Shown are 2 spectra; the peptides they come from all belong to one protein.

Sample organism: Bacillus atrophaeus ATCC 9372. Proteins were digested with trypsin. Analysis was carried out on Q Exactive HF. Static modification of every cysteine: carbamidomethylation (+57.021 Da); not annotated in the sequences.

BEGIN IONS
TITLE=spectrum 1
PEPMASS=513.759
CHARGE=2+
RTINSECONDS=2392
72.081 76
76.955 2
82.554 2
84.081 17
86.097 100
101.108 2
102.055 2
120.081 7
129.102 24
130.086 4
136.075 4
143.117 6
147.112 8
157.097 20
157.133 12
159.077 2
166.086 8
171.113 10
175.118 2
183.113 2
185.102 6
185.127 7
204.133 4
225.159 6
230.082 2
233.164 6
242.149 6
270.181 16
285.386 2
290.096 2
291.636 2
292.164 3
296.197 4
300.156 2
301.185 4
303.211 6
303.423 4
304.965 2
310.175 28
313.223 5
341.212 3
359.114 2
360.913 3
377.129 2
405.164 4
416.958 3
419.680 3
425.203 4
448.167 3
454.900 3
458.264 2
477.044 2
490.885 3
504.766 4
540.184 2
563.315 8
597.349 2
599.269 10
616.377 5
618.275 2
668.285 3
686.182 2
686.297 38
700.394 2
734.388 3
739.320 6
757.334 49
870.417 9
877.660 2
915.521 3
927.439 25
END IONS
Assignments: 147.112 -> y1+ +K, 310.175 -> y2+ +Y, 425.203 -> y3+ +D, 599.269 -> y5+ +SS, 686.297 -> y6+ +S, 757.334 -> y7+ +A, 870.417 -> y8+ +L, 927.439 -> y9+ +G, 157.097 -> b2+ +VG, 270.181 -> b3+ +L, 130.086 -> y1-NH3+, 292.164 -> y2-H2O+, 668.285 -> y6-H2O+, 739.320 -> y7-H2O+, 129.102 -> a2+, 143.117 -> internal-GL-CO, 157.133 -> internal-LA-CO, 159.077 -> internal-AS, 171.113 -> internal-GL, 185.127 -> internal-LA, 242.149 -> internal-GLA, 290.096 -> internal-SSD, 377.129 -> internal-SSSD, 72.081 -> immonium V, 84.081 -> immonium K-NH3, 86.097 -> immonium L/I, 101.108 -> immonium K, 136.075 -> immonium Y
Sequence: VGLASSSDYK
Posterior probability: 99%
Not ruled out: none

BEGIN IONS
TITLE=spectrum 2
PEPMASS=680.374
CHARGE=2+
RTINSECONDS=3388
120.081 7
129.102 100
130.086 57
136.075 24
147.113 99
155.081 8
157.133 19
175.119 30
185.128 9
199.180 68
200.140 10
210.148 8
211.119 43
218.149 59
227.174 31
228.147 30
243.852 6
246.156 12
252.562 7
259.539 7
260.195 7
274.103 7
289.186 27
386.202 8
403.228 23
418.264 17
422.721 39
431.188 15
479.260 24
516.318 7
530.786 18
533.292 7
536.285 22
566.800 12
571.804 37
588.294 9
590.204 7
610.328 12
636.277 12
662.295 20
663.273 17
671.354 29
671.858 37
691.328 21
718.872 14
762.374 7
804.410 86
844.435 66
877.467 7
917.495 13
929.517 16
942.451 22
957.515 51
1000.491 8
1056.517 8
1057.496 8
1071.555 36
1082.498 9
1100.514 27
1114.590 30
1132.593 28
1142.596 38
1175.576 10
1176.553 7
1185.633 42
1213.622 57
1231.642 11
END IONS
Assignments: 147.113 -> y1+ +K, 218.149 -> y2+ +A, 289.186 -> y3+ +A, 403.228 -> y4+ +N, 516.318 -> y5+ +L, 1132.593 -> y11+, 566.800 -> y11++, 228.147 -> b2+ +AR, 610.328 -> b6+, 844.435 -> b8+ +AY, 422.721 -> b8++, 957.515 -> b9+ +L, 479.260 -> b9++, 1071.555 -> b10+ +N, 536.285 -> b10++, 1142.596 -> b11+ +A, 571.804 -> b11++, 1213.622 -> b12+ +A, 129.102 -> y1-H2O+, 130.086 -> y1-NH3+, 200.140 -> y2-H2O+, 386.202 -> y4-NH3+, 1114.590 -> y11-H2O+, 211.119 -> b2-NH3+, 929.517 -> a9+, 1185.633 -> a12+, 671.858 -> parent-NH3++, 155.081 -> internal-PG, 136.075 -> immonium Y
Sequence: ARPGVEAYLNAAK
Posterior probability: 99%
Not ruled out: none

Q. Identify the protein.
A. Phosphoglycolate phosphatase (BATR1942_02215, A0ABN3Z614).

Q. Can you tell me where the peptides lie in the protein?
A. ARPGVEAYLNAAK (86-98), VGLASSSDYK (104-113).

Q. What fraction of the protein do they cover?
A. Coverage 10% (23/220 residues).